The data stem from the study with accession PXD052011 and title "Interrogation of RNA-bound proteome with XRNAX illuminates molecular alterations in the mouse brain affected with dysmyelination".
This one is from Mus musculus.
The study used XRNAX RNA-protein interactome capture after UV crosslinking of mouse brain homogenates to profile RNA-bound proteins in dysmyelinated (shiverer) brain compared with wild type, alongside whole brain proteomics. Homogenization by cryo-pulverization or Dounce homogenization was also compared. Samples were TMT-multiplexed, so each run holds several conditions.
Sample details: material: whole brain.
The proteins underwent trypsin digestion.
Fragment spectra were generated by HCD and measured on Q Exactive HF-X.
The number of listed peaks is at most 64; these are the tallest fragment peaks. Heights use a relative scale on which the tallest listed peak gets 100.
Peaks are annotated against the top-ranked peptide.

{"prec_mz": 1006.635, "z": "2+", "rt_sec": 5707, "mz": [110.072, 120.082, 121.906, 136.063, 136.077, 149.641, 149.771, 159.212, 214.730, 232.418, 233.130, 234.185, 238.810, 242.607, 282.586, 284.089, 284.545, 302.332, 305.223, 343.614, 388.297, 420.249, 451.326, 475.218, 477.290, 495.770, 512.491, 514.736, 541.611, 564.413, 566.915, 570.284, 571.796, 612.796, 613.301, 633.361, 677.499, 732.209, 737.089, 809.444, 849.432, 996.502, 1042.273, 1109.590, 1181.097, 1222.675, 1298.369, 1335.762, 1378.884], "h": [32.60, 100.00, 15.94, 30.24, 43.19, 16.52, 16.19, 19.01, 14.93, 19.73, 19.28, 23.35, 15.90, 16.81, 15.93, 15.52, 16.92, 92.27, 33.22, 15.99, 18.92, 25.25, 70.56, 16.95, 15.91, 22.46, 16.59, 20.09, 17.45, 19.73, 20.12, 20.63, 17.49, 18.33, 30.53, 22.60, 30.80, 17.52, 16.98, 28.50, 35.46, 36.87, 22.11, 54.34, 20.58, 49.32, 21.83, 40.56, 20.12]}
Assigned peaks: y1 at 451.326; y2 at 564.413; y3 at 677.499; b1 at 420.249; b3 at 633.361; b5 at 849.432; b6 at 996.502; b7 at 1109.590; b8 at 1222.675; b9 at 1335.762; imm(F) at 120.082
Best hit: [TMTpro]-DVNTDFLLILLK[TMTpro]
Estimated confidence: 99%
Lower-ranked matches: nothing close
Modifications: a TMTpro tag on the N-terminus and a TMTpro tag on K12; Chemical formula: C82[13C]14H160N16[15N]4O25; Share of listed intensity explained: 36%; Measured neutral mass: 2011.255 Da